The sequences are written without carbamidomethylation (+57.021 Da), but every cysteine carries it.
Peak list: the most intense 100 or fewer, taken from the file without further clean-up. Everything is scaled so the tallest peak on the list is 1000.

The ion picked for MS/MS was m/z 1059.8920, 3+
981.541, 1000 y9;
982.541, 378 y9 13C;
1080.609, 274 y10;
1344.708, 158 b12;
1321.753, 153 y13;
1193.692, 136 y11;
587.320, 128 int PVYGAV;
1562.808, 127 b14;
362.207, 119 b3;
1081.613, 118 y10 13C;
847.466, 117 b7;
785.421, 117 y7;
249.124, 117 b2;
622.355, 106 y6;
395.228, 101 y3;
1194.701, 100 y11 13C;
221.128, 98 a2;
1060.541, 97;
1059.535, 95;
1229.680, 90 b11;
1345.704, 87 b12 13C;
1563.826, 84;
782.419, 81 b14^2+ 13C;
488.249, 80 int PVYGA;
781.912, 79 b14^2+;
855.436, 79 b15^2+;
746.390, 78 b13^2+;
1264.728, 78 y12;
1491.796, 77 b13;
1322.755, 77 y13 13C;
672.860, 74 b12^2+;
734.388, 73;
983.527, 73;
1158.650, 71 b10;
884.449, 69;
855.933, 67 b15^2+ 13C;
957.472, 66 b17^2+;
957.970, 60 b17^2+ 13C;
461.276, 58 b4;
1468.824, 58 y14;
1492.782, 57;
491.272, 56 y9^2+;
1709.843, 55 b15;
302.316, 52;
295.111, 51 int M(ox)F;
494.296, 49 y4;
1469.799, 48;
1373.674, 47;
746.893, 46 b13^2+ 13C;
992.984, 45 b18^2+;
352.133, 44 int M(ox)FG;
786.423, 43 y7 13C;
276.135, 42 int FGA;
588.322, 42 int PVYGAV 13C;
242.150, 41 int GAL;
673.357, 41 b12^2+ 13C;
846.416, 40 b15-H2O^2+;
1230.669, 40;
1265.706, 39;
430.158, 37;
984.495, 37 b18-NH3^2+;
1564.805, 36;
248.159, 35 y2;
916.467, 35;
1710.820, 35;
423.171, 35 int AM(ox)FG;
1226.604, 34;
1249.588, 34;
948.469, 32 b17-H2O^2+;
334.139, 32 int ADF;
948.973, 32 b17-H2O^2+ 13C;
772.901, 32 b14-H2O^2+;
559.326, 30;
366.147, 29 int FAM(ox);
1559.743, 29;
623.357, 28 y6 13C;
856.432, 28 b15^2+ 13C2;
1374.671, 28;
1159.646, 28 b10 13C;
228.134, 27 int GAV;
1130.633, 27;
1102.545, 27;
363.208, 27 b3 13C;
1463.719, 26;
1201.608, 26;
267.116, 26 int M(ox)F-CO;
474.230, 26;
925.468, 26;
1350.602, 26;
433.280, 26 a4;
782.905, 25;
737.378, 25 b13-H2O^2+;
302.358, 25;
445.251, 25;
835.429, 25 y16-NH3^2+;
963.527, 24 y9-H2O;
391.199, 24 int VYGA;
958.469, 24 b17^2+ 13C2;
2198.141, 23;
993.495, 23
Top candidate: TFLVTERPTIADFAM(ox)FGALVPVYGAVFTK, probability 0.99
Modified residues: oxidation on M15 | Monoisotopic mass: 3176.6620 Da | Mass error: -2.5 ppm | Explained intensity: 81% | Bonds covered: 20 of 28 | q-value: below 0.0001 | Measured neutral mass: 3176.654 Da | Order taken from the database: T1-F2, T5-R7, P8-I10, P21-V22, G24-A25, T28-K29

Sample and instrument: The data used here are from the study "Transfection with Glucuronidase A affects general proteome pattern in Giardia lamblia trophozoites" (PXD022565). The sample originates from Giardia duodenalis assemblage B. Experimental condition: strain: WBC6; material: trophozoites; genotype: wild type (untransfected); medium: modified TYI-S-33. Peptides were generated by digestion with trypsin. Recorded with HCD fragmentation (instrument: Q Exactive HF).